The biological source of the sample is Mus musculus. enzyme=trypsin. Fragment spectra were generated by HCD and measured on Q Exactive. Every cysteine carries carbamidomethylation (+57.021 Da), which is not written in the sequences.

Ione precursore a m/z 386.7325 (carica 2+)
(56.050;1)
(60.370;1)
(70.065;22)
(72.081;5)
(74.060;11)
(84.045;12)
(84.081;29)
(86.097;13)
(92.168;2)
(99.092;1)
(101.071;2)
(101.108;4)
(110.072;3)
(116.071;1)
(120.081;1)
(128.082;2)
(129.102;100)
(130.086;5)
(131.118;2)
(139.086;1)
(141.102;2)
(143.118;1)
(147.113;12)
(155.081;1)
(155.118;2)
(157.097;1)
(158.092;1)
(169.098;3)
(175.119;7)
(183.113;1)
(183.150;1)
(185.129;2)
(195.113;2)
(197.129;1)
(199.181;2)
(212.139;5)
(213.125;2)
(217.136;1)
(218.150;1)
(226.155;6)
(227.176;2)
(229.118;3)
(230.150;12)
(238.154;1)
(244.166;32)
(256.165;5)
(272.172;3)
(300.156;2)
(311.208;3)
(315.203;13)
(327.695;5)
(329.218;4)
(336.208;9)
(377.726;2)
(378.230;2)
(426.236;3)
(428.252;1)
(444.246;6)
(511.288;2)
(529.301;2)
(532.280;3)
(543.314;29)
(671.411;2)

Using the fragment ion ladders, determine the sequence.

The precursor has m/z 386.7325 and charge 2+, which gives a neutral mass of 771.450 Da.

Beginning at water plus a proton (19.018), read the y ions from the C-terminus:
y1 147.113: +128.095 = K
y2 244.166: +97.053 = P
y3 315.203: +71.037 = A
y4 444.246: +129.043 = E
y5 543.314: +99.068 = V
y6 671.411: +128.097 = K
From the final y ion to the whole peptide (MH+): 101.05 = T

b ladder from the N-terminus, baseline proton = 1.007:
b2 230.150: +229.143 = a gap consistent with K + T
b3 329.218: +99.068 = V
b5 529.301: +200.083 = a gap consistent with A + E
Spacing between the final b ion and MH+ minus water: 225.15 = a gap consistent with K + P

Assigned peptide TKVEAPK, theoretical mass 771.449 Da.

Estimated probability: 0.99
Peak assignments: 70.065 P immonium, 72.081 V immonium, 74.060 a1, 84.045 E-18 immonium, 84.081 K-17 immonium, 101.108 K immonium, 129.102 y1-18, 130.086 y1-17, 141.102 int. AP-28, 147.113 y1, 169.098 int. AP, 212.139 b2-18, 213.125 b2-17, 226.155 y2-18, 229.118 int. VE, 230.150 b2, 244.166 y2, 300.156 int. VEA, 311.208 b3-18, 315.203 y3, 327.695 y6-17(2+), 329.218 b3, 336.208 y6(2+), 377.726 p-18(2+), 426.236 y4-18, 428.252 int. KVEA, 444.246 y4, 511.288 b5-18, 529.301 b5, 543.314 y5, 671.411 y6